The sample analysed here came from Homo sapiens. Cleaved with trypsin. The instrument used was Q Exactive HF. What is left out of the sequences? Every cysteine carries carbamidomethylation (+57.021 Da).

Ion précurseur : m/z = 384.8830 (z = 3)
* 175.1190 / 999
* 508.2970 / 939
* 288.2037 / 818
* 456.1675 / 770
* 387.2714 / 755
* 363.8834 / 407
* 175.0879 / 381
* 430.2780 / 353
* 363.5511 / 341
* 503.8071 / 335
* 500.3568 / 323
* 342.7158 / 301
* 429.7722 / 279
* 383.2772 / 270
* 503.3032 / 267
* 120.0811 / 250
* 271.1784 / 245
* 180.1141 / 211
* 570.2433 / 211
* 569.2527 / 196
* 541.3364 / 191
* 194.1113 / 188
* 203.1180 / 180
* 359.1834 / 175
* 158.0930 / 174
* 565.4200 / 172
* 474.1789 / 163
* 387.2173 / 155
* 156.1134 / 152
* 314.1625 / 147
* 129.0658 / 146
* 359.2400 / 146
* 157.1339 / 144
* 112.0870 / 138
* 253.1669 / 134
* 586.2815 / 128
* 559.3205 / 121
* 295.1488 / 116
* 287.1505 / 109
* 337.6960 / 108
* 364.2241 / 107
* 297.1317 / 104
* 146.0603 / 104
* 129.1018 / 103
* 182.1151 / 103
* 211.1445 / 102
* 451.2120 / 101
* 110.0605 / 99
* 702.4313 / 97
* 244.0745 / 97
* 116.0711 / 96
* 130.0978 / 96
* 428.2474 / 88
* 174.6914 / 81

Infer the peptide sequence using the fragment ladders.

A neutral mass of 1151.627 Da follows from the precursor at m/z 384.8830 with charge 3+.

Start at 19.018 (water plus a proton) and follow the y series from the C-terminus:
y1 175.1190: +156.1012 = R
y2 288.2037: +113.0847 = L/I
y3 387.2714: +99.0677 = V
y4 500.3568: +113.0854 = L/I
y 702.4313: +202.0745 = a gap that may be A + M, or D + S (this step gives no order)
Step from the last y ion to MH+: 450.20 = a gap that this step does not resolve

Reading, N- to C-terminus: <450.20><202.0745>LVLR (unresolved stretches are given as masses). I and L are not distinguished.

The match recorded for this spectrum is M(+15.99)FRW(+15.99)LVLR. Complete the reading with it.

450.20 = M(+15.99)FR (calculated 450.205)
202.0745 = W(+15.99) (calculated 202.074)
Calculated mass 1151.627 Da; observed 1151.627 Da.

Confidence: 90%
Fragment assignments:
175.1190	y(1)+
288.2037	y(2)+
387.2714	y(3)+
500.3568	y(4)+
702.4313	y(5)+
429.7722	y(6)++
503.3032	y(7)++
451.2120	b(3)+
158.0930	y(1)-NH3+
271.1784	y(2)-NH3+
387.2173	b(3)-CH4SO+
363.5511	precursor-CH4SO+++
112.0870	imm(R-NH3)
120.0811	imm(F)
363.8834	precursor-CH4SO+++ iso1
503.8071	y(7)++ iso1